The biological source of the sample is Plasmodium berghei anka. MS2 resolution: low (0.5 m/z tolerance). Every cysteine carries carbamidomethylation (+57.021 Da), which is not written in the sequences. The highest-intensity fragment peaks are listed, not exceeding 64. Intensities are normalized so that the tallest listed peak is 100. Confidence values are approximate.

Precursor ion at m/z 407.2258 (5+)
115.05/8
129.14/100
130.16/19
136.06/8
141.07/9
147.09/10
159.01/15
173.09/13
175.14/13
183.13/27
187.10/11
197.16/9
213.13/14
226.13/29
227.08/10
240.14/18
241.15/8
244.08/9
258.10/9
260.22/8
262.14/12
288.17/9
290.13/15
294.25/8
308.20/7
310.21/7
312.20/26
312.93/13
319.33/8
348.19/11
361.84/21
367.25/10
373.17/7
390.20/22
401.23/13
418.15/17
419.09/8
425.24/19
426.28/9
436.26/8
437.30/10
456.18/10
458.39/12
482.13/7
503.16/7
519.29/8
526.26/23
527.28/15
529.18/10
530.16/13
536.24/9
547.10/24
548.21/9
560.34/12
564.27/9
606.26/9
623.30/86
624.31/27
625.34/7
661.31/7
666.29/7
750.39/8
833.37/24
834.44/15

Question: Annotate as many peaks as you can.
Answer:
175.14  y1
288.17  y2
425.24  y3
213.13  y3++
526.26  y4
623.30  y5
312.20  y5++
833.37  y7
258.10  b2
418.15  b3
547.10  b4
536.24  b9++
606.26  y5-NH3
240.14  b2-H2O
529.18  b4-H2O
530.16  b4-NH3 or y9++
548.21  b4 M+1
624.31  y5 M+1
834.44  y7 M+1

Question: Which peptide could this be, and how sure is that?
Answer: KECEIGEKPKPIPTHLR (99%)

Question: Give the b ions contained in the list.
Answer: b2, b3, b4 and b9.

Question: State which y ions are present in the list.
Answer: y1, y2, y3, y4, y5 and y7.

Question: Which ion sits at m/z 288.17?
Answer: m/z: 288.17 | Ion: y2 | Description: the last 2 residues (LR), charge 1+